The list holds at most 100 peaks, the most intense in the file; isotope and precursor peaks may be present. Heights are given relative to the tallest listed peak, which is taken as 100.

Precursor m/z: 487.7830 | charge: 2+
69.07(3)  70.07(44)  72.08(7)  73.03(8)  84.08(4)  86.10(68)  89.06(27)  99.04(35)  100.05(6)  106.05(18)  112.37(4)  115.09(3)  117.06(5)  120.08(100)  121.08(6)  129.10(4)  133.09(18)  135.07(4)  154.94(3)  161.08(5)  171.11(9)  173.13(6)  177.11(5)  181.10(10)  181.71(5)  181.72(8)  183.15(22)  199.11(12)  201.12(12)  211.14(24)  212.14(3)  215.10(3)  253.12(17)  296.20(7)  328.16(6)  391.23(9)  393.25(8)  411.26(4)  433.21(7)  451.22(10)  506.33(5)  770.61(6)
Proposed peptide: ISLPLPTFS
Match confidence: very strong
Competing matches: none close
PTMs: none
Formula: C47H75N9O13
Monoisotopic mass: 973.5484 Da
Mass error: +3.1 ppm
Cleavages seen: 5 of 8
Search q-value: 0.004
Taxon: Mus musculus
Precursor neutral mass: 973.551 Da
Specificity: one end was not made by the enzyme
Annotated peaks: 120.08 is F immonium, 86.10 is L/I immonium, 70.07 is P immonium, 211.14 is internal LP, 183.15 is internal LP-CO, 106.05 is y1, 253.12 is y2, 201.12 is b2, 199.11 is internal PT, 181.10 is internal PT-H2O, 451.22 is y4, 171.11 is internal PT-CO, 393.25 is b4-H2O, 296.20 is b3-H2O, 433.21 is y4-H2O, 173.13 is a2, 121.08 is F immonium 13C, 506.33 is b5-H2O, 411.26 is b4, 212.14 is internal LP 13C

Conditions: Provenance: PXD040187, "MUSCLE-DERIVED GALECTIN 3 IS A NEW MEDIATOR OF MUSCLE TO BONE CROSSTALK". Sample source (organism): Mus musculus. Enzyme used for proteolysis: trypsin. Spectrometer: Q Exactive.